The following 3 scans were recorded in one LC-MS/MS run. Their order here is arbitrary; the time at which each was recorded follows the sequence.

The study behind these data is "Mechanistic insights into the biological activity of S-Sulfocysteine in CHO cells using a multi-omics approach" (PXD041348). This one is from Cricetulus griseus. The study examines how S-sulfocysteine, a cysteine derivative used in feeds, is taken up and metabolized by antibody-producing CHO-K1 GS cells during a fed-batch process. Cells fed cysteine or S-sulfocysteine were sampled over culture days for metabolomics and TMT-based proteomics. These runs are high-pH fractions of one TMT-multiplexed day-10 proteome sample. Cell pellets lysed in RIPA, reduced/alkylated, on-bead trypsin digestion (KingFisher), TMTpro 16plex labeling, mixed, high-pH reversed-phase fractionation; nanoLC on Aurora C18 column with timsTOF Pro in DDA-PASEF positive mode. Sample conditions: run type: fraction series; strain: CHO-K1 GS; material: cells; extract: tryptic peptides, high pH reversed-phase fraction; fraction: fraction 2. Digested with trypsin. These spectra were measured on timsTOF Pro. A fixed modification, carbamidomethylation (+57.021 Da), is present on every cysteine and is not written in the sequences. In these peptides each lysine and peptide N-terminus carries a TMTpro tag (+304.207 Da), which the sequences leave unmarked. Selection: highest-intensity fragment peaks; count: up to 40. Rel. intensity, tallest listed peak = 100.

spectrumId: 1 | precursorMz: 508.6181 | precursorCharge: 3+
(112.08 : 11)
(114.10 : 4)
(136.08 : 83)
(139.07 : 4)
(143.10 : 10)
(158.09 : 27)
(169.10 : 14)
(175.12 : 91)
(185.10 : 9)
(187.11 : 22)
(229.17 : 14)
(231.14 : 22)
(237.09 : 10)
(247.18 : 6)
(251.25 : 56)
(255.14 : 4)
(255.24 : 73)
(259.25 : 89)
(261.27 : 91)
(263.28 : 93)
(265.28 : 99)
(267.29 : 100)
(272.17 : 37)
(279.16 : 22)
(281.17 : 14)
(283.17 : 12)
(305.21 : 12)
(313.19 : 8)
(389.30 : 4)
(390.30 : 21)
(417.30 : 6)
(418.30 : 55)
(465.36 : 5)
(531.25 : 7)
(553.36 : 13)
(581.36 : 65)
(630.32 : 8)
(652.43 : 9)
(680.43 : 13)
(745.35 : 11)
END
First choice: LYVVDVGSDPR
Estimated probability: 0.99
Assigned peaks:
136.08	Imm-Y
158.09	y1-NH3
175.12	y1
185.10	y3-H2O++
255.14	y2-NH3
272.17	y2
305.21	cleaved tag
390.30	a1
418.30	b1
531.25	y5
553.36	a2
581.36	b2
630.32	y6
652.43	a3
680.43	b3
745.35	y7
Eluted at 105.8 min

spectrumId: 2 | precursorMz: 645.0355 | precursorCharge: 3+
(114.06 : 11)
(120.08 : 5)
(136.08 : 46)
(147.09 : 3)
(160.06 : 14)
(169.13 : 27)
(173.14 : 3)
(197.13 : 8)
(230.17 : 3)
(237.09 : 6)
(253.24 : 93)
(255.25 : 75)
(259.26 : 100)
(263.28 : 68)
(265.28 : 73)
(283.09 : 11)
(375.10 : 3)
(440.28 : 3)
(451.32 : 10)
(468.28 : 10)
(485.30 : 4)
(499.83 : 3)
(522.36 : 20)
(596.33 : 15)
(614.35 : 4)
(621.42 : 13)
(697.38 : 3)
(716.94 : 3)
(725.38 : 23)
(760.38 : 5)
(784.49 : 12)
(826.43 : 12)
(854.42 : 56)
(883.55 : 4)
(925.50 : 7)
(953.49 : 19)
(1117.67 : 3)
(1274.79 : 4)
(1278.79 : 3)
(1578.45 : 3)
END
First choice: YQEEVPVYVAK
Estimated probability: 0.99
Assigned peaks:
136.08	Imm-Y
440.28	a1
451.32	y1
468.28	b1
522.36	y2
596.33	b2
621.42	y3
697.38	a3
725.38	b3
784.49	y4
826.43	a4
854.42	b4
883.55	y5
953.49	b5
Eluted at 108.3 min

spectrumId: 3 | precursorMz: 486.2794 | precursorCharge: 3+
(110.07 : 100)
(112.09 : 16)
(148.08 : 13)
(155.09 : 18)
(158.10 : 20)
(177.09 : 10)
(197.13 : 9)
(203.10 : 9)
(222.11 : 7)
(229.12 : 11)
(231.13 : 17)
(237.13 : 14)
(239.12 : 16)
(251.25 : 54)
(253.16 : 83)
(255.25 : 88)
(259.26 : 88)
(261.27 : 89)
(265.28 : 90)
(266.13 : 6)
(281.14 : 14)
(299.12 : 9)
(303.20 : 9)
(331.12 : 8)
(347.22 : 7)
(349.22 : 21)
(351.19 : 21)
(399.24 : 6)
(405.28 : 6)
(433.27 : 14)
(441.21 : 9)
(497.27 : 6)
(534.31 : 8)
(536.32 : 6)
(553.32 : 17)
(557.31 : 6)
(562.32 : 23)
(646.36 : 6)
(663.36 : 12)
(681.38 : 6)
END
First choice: QETIQHQLR
Estimated probability: 0.99
Assigned peaks:
110.07	Imm-H
158.10	y1-NH3
399.24	y3-NH3
405.28	a1
433.27	b1
553.32	y4
562.32	b2
663.36	b3
681.38	y5
Eluted at 47.2 min